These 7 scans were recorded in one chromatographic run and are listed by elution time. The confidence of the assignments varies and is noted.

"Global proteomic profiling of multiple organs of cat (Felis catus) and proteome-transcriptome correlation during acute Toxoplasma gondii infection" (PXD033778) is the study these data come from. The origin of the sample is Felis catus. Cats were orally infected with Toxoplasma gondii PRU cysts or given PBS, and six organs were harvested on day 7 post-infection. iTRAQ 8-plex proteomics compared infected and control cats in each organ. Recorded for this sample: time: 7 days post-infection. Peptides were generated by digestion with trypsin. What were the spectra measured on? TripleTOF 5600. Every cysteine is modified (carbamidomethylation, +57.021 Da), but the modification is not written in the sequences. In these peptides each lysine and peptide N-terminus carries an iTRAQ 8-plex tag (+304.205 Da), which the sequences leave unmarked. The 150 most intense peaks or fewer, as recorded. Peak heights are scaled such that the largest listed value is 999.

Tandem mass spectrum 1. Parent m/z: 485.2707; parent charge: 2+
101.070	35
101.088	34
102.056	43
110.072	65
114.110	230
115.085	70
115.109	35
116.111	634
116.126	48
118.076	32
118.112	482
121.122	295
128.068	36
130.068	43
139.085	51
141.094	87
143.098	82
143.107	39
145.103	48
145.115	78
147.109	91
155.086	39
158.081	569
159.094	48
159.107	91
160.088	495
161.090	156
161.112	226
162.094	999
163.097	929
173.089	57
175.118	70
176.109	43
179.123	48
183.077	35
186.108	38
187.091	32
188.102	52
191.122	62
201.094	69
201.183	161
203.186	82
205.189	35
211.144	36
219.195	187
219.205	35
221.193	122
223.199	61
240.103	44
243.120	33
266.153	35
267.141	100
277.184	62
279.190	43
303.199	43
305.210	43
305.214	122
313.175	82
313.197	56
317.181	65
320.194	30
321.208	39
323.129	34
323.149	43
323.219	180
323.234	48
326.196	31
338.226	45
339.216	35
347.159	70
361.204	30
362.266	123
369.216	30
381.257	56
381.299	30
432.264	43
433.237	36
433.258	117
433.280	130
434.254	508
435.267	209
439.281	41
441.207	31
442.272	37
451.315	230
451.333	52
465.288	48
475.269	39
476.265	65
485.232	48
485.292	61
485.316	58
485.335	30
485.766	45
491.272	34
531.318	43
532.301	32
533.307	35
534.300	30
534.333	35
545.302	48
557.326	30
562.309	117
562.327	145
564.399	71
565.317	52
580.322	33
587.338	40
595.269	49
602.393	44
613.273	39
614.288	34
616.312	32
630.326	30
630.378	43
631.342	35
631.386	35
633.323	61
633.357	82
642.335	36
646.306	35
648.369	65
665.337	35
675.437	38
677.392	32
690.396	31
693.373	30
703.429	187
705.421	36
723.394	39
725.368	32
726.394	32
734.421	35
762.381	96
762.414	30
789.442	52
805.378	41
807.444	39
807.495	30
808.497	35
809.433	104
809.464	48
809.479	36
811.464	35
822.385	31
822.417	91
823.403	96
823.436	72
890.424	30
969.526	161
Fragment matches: no assignments
Best match: unknown
Measured neutral mass: 968.527 Da

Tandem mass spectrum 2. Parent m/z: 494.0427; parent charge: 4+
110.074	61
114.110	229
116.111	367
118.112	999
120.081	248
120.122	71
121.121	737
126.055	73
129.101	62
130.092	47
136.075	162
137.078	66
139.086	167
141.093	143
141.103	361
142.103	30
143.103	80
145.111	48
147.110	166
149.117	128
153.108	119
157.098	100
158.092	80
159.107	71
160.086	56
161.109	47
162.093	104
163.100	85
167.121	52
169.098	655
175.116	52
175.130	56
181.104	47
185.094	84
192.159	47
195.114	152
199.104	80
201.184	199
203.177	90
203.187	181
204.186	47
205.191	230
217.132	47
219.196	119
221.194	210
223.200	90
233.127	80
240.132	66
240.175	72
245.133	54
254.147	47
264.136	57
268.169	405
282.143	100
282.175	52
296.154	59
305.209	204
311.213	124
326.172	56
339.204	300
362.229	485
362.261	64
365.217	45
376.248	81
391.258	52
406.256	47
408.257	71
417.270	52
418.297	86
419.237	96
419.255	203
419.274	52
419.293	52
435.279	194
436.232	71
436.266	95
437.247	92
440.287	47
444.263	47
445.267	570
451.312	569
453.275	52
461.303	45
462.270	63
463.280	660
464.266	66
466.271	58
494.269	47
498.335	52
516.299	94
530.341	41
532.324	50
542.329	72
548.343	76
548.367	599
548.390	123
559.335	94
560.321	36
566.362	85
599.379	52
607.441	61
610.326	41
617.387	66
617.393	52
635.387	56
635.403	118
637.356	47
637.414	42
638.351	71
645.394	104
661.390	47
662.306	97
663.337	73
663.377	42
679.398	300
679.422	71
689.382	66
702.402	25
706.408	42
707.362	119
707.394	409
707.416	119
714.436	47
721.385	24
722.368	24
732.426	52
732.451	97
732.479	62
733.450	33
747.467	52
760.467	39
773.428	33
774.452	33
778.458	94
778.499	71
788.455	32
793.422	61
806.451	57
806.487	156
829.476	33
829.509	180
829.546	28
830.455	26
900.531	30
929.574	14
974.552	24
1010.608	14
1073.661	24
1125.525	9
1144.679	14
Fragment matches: no assignments
Best match: no confident match
Measured neutral mass: 1972.142 Da

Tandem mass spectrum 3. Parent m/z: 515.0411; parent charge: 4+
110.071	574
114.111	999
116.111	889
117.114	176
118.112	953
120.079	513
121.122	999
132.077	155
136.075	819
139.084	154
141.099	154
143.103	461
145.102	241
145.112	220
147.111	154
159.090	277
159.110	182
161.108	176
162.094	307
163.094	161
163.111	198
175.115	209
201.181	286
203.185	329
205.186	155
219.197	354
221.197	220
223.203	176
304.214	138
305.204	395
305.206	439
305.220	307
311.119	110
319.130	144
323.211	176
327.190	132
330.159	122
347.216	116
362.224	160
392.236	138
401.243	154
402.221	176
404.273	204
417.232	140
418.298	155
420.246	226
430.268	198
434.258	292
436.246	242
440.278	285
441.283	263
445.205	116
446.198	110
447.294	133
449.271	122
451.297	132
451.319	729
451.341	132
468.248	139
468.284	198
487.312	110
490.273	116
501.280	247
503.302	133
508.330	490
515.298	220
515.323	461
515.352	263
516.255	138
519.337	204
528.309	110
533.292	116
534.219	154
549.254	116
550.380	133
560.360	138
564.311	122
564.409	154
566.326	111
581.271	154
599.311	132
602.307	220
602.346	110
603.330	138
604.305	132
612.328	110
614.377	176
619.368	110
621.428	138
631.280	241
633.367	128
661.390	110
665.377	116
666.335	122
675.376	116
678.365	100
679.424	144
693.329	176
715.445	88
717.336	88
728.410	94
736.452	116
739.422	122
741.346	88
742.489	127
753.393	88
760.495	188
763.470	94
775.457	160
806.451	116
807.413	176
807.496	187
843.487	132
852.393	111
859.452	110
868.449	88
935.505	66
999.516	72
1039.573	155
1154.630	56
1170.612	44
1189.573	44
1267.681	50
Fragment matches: y1+ at 451.319 | y2+ at 564.409 | y3+ at 679.424 | y5++ at 440.278 | y7++ at 564.311 | b1+ at 418.298 | b3+ at 619.368 | b3-NH3+ at 602.346 | reporter at 114.111 | reporter at 116.111 | reporter at 117.114 | reporter at 118.112 | reporter at 121.122
Best match: LNSVDPTM[Oxidation]SIDLK
Confidence: 0.50
Measured neutral mass: 2056.135 Da

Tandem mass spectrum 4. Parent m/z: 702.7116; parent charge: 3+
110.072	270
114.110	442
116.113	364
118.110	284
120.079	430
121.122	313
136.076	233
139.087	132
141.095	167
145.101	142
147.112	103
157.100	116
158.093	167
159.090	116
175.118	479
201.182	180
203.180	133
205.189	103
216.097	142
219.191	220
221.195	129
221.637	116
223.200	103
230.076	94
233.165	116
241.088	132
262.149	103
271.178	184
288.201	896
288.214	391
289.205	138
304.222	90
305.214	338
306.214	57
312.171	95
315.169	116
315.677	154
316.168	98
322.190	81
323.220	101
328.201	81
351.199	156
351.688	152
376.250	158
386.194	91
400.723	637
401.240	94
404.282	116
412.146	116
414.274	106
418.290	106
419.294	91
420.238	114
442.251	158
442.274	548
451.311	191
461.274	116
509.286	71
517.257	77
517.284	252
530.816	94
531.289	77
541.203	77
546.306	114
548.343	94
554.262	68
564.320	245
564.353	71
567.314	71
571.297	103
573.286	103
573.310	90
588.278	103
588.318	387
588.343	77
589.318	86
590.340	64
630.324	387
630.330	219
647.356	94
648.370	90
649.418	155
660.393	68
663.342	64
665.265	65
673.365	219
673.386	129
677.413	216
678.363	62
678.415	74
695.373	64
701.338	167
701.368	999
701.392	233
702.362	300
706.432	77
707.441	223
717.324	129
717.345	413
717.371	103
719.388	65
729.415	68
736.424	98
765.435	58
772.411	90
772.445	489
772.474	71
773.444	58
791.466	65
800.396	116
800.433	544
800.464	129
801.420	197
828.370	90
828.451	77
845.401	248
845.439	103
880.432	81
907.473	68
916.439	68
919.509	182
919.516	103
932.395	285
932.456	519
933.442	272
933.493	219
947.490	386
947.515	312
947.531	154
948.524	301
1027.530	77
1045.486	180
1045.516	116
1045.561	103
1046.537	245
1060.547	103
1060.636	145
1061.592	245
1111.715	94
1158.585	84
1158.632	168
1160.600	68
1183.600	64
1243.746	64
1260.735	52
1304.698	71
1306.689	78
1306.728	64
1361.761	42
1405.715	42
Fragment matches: no assignments
Best match: not identified
Measured neutral mass: 2105.113 Da

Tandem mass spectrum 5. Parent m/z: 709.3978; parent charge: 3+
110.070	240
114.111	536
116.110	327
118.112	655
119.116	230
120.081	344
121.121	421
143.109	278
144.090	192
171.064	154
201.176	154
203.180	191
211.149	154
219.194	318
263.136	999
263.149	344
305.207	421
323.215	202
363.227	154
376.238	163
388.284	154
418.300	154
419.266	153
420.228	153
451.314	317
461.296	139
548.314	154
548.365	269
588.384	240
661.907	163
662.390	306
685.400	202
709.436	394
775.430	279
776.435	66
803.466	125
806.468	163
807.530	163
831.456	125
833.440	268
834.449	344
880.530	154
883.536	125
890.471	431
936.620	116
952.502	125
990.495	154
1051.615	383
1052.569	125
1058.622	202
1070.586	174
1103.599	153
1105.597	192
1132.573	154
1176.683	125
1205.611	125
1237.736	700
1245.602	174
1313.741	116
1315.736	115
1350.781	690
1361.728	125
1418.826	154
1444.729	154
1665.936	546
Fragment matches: no assignments
Best match: no reliable match
Measured neutral mass: 2125.172 Da

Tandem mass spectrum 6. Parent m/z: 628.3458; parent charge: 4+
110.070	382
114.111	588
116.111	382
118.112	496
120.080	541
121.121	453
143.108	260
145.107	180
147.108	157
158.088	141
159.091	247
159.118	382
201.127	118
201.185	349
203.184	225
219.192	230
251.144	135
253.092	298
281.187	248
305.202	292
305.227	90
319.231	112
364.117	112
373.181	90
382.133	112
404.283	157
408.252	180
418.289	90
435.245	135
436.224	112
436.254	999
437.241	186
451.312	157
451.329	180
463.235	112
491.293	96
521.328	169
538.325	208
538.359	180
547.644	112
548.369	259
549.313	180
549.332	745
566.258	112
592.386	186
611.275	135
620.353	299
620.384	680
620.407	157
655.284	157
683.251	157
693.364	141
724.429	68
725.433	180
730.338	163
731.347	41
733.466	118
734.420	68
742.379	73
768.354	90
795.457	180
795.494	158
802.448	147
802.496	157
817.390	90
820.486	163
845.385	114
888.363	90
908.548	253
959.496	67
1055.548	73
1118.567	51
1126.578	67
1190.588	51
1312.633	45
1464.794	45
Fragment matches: no assignments
Best match: unidentified
Measured neutral mass: 2509.354 Da

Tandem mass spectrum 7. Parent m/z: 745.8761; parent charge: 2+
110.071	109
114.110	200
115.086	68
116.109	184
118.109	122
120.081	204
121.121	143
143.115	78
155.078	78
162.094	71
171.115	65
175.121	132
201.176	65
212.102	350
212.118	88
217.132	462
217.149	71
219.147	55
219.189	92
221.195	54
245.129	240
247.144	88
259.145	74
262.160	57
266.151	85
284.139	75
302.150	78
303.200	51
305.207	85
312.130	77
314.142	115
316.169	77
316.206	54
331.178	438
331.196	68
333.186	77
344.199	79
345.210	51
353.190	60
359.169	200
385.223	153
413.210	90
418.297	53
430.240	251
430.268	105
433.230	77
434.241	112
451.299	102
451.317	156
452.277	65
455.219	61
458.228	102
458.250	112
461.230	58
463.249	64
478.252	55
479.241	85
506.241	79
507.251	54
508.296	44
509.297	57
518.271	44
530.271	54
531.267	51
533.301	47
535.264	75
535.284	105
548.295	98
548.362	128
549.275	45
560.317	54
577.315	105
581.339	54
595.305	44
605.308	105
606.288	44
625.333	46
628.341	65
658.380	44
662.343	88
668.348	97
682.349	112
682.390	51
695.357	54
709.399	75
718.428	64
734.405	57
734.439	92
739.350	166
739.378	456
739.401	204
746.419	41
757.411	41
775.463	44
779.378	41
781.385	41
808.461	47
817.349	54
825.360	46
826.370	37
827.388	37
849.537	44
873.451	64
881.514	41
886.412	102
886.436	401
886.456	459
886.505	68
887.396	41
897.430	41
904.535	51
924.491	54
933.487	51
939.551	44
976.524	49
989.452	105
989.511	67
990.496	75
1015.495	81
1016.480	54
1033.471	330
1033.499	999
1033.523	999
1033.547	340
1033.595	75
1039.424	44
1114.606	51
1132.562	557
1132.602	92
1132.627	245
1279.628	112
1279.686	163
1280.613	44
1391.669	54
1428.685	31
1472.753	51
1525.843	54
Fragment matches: no assignments
Best match: no reliable match
Measured neutral mass: 1489.738 Da